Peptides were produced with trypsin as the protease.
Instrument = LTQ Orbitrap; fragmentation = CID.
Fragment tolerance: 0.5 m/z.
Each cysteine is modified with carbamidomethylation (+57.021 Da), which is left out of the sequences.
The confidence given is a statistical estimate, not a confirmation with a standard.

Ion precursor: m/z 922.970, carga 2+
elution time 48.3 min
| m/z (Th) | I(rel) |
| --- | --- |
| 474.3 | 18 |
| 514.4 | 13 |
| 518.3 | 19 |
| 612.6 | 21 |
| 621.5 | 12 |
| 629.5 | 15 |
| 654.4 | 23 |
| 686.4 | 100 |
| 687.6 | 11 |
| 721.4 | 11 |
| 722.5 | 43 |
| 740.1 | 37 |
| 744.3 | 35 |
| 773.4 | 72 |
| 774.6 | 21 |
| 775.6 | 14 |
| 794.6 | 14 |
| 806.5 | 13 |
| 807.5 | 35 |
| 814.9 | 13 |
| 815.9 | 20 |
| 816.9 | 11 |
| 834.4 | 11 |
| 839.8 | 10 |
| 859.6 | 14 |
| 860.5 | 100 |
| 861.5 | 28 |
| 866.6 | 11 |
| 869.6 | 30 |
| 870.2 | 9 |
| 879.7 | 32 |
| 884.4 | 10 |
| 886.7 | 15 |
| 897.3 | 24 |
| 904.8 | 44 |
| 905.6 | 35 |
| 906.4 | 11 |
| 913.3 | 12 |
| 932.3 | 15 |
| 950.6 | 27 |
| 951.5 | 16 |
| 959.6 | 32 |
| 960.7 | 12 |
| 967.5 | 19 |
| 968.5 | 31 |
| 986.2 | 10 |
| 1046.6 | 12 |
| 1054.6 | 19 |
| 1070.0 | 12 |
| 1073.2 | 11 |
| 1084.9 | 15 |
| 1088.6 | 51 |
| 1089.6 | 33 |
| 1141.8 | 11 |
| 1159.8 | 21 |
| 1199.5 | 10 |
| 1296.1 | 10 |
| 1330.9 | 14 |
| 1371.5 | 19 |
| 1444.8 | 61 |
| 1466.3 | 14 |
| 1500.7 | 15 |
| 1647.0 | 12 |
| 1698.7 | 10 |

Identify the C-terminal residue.
K, that is, lysine.

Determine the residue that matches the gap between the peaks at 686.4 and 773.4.
A difference of 87.0 is observed; it matches serine (S), residue mass 87.0.

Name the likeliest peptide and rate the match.
ITSVNNQEVSSPDEVVK
Reliability: secure

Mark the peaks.
y6 = 686.4, y8 = 860.5, y7 = 773.4, y13 = 1444.8, y10 = 1088.6, y10 isotope = 1089.6, y9 = 959.6, y8 isotope = 861.5, y7 isotope = 774.6, y15^2 = 815.9, b10-18 = 1054.6, b9-18 = 967.5, y4 = 474.3, b14 = 1500.7, b6 = 629.5, y9 isotope = 960.7, y16^2 = 866.6, y6 isotope = 687.6

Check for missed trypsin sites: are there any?
No.